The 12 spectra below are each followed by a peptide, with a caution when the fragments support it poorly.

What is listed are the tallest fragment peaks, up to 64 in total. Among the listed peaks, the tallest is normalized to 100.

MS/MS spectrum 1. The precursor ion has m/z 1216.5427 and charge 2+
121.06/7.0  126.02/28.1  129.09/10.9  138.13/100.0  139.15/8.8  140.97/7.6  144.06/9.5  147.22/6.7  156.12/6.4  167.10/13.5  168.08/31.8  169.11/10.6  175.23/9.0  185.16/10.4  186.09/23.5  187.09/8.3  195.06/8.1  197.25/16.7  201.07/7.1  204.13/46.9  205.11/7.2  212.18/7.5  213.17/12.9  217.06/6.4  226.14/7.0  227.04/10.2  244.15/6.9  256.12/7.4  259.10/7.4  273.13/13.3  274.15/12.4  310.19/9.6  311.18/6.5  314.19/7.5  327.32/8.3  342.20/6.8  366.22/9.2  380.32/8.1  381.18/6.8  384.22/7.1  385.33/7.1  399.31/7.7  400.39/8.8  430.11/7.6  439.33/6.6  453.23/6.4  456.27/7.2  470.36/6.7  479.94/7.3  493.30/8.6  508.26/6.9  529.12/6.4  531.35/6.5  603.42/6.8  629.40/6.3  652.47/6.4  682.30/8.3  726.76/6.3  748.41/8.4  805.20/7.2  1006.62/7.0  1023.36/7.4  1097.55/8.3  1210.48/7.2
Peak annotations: -
Ranking: unidentified

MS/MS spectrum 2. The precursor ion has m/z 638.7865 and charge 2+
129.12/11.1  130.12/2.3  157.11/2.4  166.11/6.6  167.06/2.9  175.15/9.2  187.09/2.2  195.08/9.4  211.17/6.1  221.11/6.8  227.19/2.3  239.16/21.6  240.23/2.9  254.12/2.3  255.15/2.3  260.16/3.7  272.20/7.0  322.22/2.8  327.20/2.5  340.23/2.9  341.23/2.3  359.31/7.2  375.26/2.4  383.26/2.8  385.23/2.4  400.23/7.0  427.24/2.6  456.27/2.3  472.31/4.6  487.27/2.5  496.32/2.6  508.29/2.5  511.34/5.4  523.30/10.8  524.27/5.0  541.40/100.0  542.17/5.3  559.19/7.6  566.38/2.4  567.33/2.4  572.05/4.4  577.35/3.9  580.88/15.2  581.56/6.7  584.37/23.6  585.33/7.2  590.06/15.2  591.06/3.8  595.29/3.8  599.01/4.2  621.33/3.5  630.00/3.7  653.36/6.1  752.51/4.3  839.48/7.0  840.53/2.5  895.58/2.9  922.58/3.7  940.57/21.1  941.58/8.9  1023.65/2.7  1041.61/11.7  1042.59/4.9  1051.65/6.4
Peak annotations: 157.11 = y1-H2O, 175.15 = y1, 211.17 = a2, 221.11 = b2-H2O, 239.16 = b2, 322.22 = b3-H2O, 340.23 = b3, 383.26 = y4-NH3, 400.23 = y4, 427.24 = b4, 487.27 = y5, 508.29 = b5-H2O, 523.30 = b10++, 566.38 = y6-H2O, 584.37 = y6, 585.33 = y6 iso1, 590.06 = precursor-H3PO4++, 595.29 = b6-H3PO4, 653.36 = y7-H3PO4, 752.51 = y8-H3PO4, 839.48 = y9-H3PO4, 840.53 = y9-H3PO4 iso1, 940.57 = y10-H3PO4, 941.58 = y10-H3PO4 iso1, 1041.61 = y11-H3PO4, 1042.59 = y11-H3PO4 iso1
Ranking:
1. HTTSVS(+79.97)PSPAGR - almost certain, 98%
Modifications: phosphorylation on S6 | Bonds covered: 8 of 11 | Protein's organism: Mus musculus

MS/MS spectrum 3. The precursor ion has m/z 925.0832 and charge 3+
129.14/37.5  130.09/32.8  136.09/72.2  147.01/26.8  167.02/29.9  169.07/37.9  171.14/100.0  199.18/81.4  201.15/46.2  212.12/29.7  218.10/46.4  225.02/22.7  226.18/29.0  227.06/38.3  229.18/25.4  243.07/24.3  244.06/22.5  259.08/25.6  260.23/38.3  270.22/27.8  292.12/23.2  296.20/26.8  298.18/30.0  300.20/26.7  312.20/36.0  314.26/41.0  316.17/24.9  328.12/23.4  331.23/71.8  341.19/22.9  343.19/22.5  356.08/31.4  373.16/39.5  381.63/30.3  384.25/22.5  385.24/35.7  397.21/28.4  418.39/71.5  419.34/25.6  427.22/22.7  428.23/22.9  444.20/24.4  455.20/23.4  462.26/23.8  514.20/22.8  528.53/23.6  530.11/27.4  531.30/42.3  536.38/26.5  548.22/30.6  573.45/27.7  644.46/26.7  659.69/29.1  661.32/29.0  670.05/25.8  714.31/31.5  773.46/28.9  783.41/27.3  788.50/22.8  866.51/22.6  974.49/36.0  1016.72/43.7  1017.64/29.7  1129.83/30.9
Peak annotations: -
Ranking: no confident match

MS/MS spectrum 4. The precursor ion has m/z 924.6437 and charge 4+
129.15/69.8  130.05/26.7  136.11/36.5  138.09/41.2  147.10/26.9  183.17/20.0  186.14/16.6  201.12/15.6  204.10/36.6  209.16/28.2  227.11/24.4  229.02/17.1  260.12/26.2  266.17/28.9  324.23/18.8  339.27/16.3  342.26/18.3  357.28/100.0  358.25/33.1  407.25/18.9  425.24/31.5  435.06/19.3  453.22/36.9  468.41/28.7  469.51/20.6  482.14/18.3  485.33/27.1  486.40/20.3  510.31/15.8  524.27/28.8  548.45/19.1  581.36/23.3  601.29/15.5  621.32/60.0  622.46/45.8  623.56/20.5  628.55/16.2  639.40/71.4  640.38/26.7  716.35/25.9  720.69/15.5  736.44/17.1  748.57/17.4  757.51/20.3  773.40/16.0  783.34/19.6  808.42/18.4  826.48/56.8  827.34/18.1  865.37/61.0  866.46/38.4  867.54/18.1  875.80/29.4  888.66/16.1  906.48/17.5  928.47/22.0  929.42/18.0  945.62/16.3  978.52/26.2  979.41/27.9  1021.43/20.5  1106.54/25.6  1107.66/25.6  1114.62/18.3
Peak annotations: 129.15 = y1-H2O, 136.11 = Imm-Y, 147.10 = y1, 227.11 = b2-H2O or b4++, 260.12 = y2, 339.27 = y3-H2O, 357.28 = y3, 358.25 = y3 iso1, 425.24 = a4, 453.22 = b4, 485.33 = y4, 524.27 = b5, 622.46 = y5, 623.56 = y5 iso1, 639.40 = b6, 640.38 = b6 iso1, 716.35 = y12++, 865.37 = b8, 888.66 = y16-H3PO4++, 978.52 = b9, 1021.43 = b18-H2O++, 1106.54 = b10
Ranking:
1. EDAHADPEIQPMKEDDGT(+79.97)FGEYSDAEDHKPLK selected as M+1 - more likely than not, 65%
2. EDAHADPEIQPMKEDDGTFGEYS(+79.97)DAEDHKPLK selected as M+1 - less likely, 35%
The site of the modification is ambiguous.
Protein's organism: Mus musculus

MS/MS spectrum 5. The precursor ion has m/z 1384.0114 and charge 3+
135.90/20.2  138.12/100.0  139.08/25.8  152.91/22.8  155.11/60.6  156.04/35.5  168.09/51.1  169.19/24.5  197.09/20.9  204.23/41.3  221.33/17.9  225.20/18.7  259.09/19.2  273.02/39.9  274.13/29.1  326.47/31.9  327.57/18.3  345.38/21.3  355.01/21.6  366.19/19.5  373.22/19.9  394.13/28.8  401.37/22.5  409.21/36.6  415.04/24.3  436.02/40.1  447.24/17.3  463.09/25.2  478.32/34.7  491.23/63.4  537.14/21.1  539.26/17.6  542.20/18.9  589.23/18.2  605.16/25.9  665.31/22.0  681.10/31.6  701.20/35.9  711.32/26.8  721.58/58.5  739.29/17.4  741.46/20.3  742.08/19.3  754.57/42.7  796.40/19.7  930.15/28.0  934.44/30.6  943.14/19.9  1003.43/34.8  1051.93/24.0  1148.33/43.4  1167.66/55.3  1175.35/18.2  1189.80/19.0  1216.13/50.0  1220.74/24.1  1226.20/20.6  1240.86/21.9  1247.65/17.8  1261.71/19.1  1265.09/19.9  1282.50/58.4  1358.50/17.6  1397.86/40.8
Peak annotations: -
Ranking: unassigned

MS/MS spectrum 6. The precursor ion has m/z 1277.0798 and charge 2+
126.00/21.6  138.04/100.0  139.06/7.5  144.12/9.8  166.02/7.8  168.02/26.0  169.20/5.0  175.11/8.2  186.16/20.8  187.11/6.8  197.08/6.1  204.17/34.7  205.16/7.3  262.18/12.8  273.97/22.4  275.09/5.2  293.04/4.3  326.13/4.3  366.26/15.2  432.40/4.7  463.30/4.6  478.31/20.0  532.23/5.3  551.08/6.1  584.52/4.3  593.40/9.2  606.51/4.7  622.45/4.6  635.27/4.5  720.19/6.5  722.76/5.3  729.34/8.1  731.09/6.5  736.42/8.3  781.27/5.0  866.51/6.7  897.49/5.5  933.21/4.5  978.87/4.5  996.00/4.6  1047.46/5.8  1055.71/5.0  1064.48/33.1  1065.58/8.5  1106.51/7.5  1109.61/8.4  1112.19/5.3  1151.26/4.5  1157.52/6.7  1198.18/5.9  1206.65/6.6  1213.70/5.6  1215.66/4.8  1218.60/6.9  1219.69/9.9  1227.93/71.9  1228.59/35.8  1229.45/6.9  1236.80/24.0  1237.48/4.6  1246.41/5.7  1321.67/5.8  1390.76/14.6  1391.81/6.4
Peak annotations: -
Ranking: unassigned

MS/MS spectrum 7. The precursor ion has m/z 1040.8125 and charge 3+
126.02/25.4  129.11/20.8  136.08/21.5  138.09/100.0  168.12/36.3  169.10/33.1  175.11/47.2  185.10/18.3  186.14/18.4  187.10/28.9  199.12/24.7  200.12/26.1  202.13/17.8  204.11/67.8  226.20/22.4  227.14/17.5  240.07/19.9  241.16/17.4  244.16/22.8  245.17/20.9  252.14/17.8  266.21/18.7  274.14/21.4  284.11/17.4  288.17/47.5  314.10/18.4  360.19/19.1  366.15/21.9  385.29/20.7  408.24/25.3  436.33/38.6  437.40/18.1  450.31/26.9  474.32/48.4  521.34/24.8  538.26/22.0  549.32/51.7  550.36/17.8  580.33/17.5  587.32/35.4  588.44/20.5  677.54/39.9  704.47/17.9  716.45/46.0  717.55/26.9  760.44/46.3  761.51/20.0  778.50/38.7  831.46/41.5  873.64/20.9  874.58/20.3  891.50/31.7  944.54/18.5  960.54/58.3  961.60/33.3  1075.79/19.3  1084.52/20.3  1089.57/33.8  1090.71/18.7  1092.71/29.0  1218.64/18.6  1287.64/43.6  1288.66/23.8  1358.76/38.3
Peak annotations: -
Ranking: not identified

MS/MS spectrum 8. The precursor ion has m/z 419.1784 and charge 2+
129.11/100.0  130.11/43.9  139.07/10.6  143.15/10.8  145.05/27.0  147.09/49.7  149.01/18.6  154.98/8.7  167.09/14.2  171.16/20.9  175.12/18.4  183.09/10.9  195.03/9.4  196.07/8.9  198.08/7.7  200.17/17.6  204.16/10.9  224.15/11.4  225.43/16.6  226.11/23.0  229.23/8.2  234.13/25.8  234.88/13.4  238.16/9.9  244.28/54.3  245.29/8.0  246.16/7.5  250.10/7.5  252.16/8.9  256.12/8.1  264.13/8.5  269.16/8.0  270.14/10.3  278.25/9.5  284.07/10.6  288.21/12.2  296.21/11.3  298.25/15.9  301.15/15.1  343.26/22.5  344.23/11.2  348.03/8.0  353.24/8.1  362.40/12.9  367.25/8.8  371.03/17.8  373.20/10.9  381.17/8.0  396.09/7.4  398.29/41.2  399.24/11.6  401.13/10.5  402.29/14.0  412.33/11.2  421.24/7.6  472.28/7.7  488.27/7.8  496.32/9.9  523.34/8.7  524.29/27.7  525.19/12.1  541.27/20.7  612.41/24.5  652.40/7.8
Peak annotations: 129.11 = y1-H2O, 145.05 = b2, 147.09 = y1, 198.08 = b3-H2O, 204.16 = y2, 301.15 = y3, 381.17 = y4-NH3, 398.29 = y4, 399.24 = y4 iso1, 524.29 = y6-H3PO4, 525.19 = y6-H3PO4 iso1, 652.40 = y8-H3PO4
Ranking:
1. SGAGS(+79.97)PPGK - highly likely, 95%
Modifications: phosphorylation on S5 | Bonds covered: 5 of 8 | Protein's organism: Mus musculus

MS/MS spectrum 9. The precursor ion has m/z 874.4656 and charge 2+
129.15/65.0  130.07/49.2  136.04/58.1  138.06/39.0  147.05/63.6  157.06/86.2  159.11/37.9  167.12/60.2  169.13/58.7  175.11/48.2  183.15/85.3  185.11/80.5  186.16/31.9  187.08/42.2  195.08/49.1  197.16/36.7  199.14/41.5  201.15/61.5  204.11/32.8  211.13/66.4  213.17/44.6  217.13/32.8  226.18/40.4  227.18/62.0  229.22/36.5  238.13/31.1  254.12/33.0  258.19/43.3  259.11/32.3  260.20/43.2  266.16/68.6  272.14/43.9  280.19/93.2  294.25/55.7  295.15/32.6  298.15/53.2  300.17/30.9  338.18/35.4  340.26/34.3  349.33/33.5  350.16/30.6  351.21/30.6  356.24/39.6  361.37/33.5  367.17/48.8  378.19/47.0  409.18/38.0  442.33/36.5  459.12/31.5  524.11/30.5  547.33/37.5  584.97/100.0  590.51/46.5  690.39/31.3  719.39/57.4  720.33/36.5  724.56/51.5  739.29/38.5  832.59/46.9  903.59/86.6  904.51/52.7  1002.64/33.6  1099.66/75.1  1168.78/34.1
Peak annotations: 129.15 = y1-H2O, 147.05 = y1, 157.06 = a2, 167.12 = b2-H2O, 185.11 = b2, 254.12 = b3-H2O, 260.20 = y2, 272.14 = b3, 351.21 = b4-H2O, 361.37 = y3, 719.39 = y6, 832.59 = y7, 903.59 = y8, 904.51 = y8 iso1, 1002.64 = y9, 1099.66 = y10
Ranking:
1. ALSPLS(+79.97)PVAIEQTTLK - almost certain, 98%
Modifications: phosphorylation on S6 | Bonds covered: 10 of 15 | Protein's organism: Mus musculus

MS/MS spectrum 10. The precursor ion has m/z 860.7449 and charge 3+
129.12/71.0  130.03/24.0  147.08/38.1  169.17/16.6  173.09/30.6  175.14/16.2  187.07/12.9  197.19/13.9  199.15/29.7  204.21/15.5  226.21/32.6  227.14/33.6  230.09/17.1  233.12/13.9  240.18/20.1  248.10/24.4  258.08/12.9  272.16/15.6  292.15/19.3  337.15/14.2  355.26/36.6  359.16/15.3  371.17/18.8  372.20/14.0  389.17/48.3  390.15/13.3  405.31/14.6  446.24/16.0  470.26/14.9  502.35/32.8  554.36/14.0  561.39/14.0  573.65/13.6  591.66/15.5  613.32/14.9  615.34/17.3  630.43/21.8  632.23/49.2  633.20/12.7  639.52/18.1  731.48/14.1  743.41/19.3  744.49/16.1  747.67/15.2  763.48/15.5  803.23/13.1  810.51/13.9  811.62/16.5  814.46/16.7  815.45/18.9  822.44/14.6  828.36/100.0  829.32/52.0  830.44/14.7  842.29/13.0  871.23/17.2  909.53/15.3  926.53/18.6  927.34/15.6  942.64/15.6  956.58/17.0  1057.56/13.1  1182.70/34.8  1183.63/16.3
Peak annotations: 129.12 = y1-H2O, 147.08 = y1, 226.21 = b2, 230.09 = y2-H2O, 248.10 = y2, 359.16 = y3-H2O, 371.17 = b3-H2O, 389.17 = b3, 390.15 = b3 iso1, 446.24 = y4-H3PO4, 613.32 = b5-NH3 or y16+++, 630.43 = b5, 632.23 = y6-H3PO4, 633.20 = y6-H3PO4 iso1, 731.48 = y19+++ or y7-H3PO4, 743.41 = b6, 814.46 = b7, 829.32 = y7, 830.44 = y7 iso1, 942.64 = b8, 956.58 = y9-H3PO4, 1057.56 = b9
Ranking:
1. KPYQLIAQDNEPEKPVADS(+79.97)ETK - highly likely, 90%
2. KPYQLIAQDNEPEKPVADSET(+79.97)K - less likely, 5%
The site of the modification is ambiguous.
Modifications: phosphorylation on S19 | Bonds covered: 10 of 21 | Protein's organism: Mus musculus

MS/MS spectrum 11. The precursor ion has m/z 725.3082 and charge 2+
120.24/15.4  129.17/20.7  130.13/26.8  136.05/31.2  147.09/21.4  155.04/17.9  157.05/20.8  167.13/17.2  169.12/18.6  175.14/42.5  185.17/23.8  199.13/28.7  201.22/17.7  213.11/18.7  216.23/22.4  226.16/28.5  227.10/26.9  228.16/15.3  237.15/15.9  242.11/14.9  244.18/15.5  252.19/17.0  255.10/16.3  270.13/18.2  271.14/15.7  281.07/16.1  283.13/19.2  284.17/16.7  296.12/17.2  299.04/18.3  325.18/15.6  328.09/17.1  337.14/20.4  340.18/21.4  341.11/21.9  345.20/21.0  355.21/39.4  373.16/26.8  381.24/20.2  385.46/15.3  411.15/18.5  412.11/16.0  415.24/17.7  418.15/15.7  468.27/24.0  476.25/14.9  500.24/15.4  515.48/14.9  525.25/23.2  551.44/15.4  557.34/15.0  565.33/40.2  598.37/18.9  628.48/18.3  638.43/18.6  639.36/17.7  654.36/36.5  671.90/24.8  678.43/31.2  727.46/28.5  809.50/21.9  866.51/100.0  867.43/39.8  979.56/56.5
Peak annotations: 120.24 = Imm-F, 157.05 = b2-H3PO4, 175.14 = y1, 237.15 = b2-H2O, 244.18 = b3-H3PO4, 255.10 = b2, 373.16 = b4-H3PO4, 418.15 = y3, 565.33 = y4, 598.37 = y10++, 678.43 = y5, 809.50 = y6, 866.51 = y7, 867.43 = y7 iso1, 979.56 = y8
Ranking:
1. SS(+79.97)SELGMIFNER - about even, 60%
2. S(+79.97)SSELGMIFNER - less likely, 35%
The site of the modification is ambiguous.
Protein's organism: Mus musculus

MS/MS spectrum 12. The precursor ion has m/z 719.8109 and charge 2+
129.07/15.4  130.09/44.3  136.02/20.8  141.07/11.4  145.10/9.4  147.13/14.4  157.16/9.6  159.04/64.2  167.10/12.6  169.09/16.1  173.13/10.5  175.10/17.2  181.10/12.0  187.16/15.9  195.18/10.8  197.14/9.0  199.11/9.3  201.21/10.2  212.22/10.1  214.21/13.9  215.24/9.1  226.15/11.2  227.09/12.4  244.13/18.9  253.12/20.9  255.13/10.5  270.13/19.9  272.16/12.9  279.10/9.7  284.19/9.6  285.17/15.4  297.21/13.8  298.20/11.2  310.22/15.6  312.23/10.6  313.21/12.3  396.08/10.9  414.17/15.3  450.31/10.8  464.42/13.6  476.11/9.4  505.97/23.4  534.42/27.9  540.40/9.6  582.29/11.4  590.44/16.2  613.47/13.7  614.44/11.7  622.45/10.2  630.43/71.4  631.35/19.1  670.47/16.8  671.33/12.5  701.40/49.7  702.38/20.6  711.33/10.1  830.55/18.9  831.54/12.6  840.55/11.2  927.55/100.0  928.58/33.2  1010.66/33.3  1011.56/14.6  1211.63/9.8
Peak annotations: 145.10 = b2, 157.16 = y1-H2O, 159.04 = Imm-W, 175.10 = y1, 272.16 = y2, 312.23 = y3-NH3, 313.21 = b3-H2O, 414.17 = b4-H3PO4, 464.42 = y9++, 505.97 = y10-H3PO4++, 630.43 = y6, 631.35 = y6 iso1, 701.40 = y7, 702.38 = y7 iso1, 830.55 = y8, 831.54 = y8 iso1, 927.55 = y9, 928.58 = y9 iso1, 1010.66 = y10-H3PO4, 1011.56 = y10-H3PO4 iso1
Ranking:
1. GSWT(+79.97)PEAPGFGPR - almost certain, 98%
Modifications: phosphorylation on T4 | Bonds covered: 7 of 12 | Protein's organism: Mus musculus

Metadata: Sample species: Mus musculus. Spectra from Orbitrap Fusion Lumos. Fragment masses are of low resolution, good to about 0.5 m/z.